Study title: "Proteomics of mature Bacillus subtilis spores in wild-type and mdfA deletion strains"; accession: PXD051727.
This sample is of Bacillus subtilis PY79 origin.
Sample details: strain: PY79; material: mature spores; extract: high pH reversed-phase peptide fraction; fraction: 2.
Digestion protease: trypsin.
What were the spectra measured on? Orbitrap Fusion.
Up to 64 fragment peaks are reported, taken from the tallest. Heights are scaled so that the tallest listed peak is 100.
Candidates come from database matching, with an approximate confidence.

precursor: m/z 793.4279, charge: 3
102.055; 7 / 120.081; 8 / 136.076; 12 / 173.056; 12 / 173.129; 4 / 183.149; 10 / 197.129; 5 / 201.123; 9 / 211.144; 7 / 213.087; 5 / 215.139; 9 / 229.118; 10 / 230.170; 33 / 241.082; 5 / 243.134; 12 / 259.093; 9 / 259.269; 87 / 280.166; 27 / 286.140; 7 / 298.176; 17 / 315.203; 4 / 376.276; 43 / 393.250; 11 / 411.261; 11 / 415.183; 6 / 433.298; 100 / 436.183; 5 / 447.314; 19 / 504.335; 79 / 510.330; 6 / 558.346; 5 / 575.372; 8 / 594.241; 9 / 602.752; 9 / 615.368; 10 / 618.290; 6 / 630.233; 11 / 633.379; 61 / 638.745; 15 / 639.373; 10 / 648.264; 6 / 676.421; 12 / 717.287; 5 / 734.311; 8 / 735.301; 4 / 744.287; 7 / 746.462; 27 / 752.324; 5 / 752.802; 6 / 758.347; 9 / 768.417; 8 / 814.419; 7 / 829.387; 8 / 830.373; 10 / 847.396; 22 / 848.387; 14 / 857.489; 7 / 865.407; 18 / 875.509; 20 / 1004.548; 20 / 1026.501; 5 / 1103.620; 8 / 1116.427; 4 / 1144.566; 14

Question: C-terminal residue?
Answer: Residue: lysine (K).

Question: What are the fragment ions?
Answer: {"y1": 376.276, "y2": 433.298, "y3": 504.335, "y4": 633.379, "y5": 746.462, "y6": 875.509, "y7": 1004.548, "y8": 1103.620, "y14(2+)": 857.489, "b4": 436.183, "b8": 752.324, "b9": 865.407, "y4-18": 615.368, "b7-17": 648.264, "b8-18": 734.311, "b8-17": 735.301, "b9-18": 847.396, "b9-17": 848.387, "b12-18": 1144.566, "internal-SI-28": 173.129, "internal-IP-28": 183.149, "internal-SI": 201.123, "internal-IP": 211.144, "internal-EL-28": 215.139, "internal-VE": 229.118, "internal-EE-18": 241.082, "internal-EL": 243.134, "internal-EE": 259.093, "internal-SIP-18": 280.166, "internal-SIP": 298.176, "internal-SIPI": 411.261, "internal-PISLV": 510.330, "internal-PISLVE": 639.373, "E immonium": 102.055, "Y immonium": 136.076, "tag ion": 230.170}

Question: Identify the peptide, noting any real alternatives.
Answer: YGNTSAASIPISLVEELEAGK[TMT6plex] (confident, 99%)

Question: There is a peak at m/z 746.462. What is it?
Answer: m/z 746.462 represents y5, namely the last 5 residues (LEAGK), charge 1+.

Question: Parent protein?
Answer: Beta-ketoacyl-[acyl-carrier-protein] synthase III 1 (fabHA, O34746), residues 265 to 285.

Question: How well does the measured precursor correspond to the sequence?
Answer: Theoretical m/z 793.4266; mass error +1.6 ppm.